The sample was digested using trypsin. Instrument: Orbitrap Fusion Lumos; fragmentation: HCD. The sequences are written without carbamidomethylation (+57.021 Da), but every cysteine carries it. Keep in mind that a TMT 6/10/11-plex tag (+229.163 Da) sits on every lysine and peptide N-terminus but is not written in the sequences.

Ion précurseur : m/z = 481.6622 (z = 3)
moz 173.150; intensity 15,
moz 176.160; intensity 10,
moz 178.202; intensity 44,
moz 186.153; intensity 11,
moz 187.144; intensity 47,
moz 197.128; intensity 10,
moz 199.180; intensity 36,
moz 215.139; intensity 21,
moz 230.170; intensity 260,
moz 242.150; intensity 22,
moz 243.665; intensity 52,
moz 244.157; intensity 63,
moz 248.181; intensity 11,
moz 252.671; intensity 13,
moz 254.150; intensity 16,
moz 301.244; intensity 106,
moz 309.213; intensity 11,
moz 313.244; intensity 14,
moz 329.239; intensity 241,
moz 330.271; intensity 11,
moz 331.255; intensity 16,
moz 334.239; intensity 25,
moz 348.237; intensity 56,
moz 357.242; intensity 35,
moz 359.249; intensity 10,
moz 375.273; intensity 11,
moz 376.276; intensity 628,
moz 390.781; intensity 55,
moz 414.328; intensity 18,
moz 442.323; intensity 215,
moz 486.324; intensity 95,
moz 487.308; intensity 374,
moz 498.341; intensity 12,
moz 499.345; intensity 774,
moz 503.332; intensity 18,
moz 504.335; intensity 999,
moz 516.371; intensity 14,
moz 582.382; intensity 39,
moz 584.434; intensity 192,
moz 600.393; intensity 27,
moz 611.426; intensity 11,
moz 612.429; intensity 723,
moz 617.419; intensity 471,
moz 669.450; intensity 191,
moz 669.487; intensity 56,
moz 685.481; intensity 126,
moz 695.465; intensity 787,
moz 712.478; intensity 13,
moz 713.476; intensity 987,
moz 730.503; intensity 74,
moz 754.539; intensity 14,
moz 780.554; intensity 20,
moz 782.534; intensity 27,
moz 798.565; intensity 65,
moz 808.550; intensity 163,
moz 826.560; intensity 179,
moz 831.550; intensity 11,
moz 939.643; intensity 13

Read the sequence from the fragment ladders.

The precursor at m/z 481.6622 with charge 3+ has a neutral mass of 1441.965 Da.

y series, read from the C-terminus, beginning at water plus a proton (19.018):
y1 376.276: +357.258 = K(+229.16)
y2 504.335: +128.059 = Q
y3 617.419: +113.084 = L/I
y4 730.503: +113.084 = L/I
y5 831.550: +101.047 = T
The whole peptide (MH+) lies 611.42 above the last y ion, matching unidentified residues

b series, read from the N-terminus, beginning at a proton (1.007):
b1 329.239: +328.232 = V with the terminal +229.16
b2 442.323: +113.084 = L/I
b3 499.345: +57.022 = G
b4 612.429: +113.084 = L/I
b5 713.476: +101.047 = T
b6 826.560: +113.084 = L/I
b7 939.643: +113.083 = L/I
Delta (MH+ - H2O - last b): 485.32 = possibly K(+229.16) + Q (order not shown)

The peptide in the match is VLGLTLLQK, at 1441.964 Da by calculation. Note that the steps do not separate L from I.

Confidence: 99%
Peak assignments:
m/z 504.335: y2
m/z 713.476: b5
m/z 695.465: b5-18
m/z 499.345: b3
m/z 612.429: b4
m/z 376.276: y1
m/z 617.419: y3
m/z 487.308: y2-17
m/z 230.170: tag ion
m/z 329.239: b1
m/z 442.323: b2
m/z 584.434: a4
m/z 826.560: b6
m/z 808.550: b6-18
m/z 685.481: a5
m/z 301.244: a1
m/z 486.324: y2-18
m/z 730.503: y4
m/z 798.565: a6
m/z 244.157: y2-17^2
m/z 187.144: internal-LT-28
m/z 357.242: y4-17^2
m/z 600.393: y3-17
m/z 242.150: internal-LQ
m/z 215.139: internal-LT
m/z 414.328: a2
m/z 252.671: y2^2
m/z 939.643: b7
m/z 831.550: y5
m/z 309.213: y3^2
m/z 359.249: y1-17
m/z 197.128: internal-LT-18